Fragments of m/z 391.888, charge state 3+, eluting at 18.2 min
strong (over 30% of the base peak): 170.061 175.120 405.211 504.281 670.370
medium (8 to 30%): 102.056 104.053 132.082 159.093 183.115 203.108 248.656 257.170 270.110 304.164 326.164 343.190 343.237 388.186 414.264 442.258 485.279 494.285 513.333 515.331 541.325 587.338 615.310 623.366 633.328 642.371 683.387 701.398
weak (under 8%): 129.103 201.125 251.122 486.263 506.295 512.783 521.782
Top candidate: WRVVEVTER, 0.99
Elemental formula: C52H84N16O15
Monoisotopic mass: 1172.6302 Da
Share of listed intensity explained: 73%
From protein: Small ribosomal subunit protein uS17 (rpsQ, A0A8S0X3J5)
Position in protein: 74-82
Taxon: Acididesulfobacillus acetoxydans
Measured neutral mass: 1172.642 Da
Stretches of unproven order: none
Marked peaks: 102.056 -> immonium E; 159.093 -> immonium W; 175.120 -> y1; 183.115 -> internal VT-H2O; 201.125 -> internal VT; 203.108 -> y3++; 304.164 -> y2; 326.164 -> b2-NH3; 343.190 -> b2; 388.186 -> y3-NH3; 405.211 -> y3; 414.264 -> a3; 442.258 -> b3; 485.279 -> y8-H2O++; 486.263 -> y4-H2O; 494.285 -> y8++; 504.281 -> y4; 513.333 -> a4; 541.325 -> b4; 615.310 -> y5-H2O; 633.328 -> y5; 642.371 -> a5; 670.370 -> b5

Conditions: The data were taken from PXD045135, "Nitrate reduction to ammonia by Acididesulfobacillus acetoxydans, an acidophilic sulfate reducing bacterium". Biological source: Acididesulfobacillus acetoxydans. Protein digestion was performed with trypsin. Peptides were fragmented with HCD and the spectra were recorded on Orbitrap Exploris 480.